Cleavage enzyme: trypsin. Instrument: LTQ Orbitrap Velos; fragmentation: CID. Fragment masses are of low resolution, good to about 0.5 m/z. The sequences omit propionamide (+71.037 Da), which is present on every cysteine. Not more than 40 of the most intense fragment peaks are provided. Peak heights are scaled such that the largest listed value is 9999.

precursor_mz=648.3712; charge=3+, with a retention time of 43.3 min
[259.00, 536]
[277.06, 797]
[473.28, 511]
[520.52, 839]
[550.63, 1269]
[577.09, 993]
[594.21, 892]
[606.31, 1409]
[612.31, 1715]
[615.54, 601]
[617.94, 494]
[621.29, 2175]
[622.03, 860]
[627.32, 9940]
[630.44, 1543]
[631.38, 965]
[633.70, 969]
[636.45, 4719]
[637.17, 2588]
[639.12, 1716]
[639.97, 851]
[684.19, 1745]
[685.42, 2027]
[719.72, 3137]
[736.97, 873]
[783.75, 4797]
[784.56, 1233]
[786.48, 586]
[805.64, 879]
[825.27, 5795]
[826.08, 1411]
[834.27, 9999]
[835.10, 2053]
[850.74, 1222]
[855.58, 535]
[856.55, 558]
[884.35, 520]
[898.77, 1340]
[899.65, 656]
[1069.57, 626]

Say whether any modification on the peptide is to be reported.
Yes. Reportable: oxidation on M1.

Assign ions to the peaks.
y15^2	834.27
y15-H2O^2	825.27
y14^2	783.75
y13^2	719.72
y6	685.42
y12^2	684.19
y16^2	898.77
y10^2 or b5	577.09
y11^2	633.70
y9^2	520.52
b2	277.06
b2-H2O	259.00
y4	473.28

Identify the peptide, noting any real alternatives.
M(ox)ETQATLILIKPDGLKR
Probability correct: 0.99

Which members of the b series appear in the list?
b2.

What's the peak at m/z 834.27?
The peak at m/z 834.27 is the ion y15^2, which here means the last 15 residues (TQATLILIKPDGLKR), charge 2+.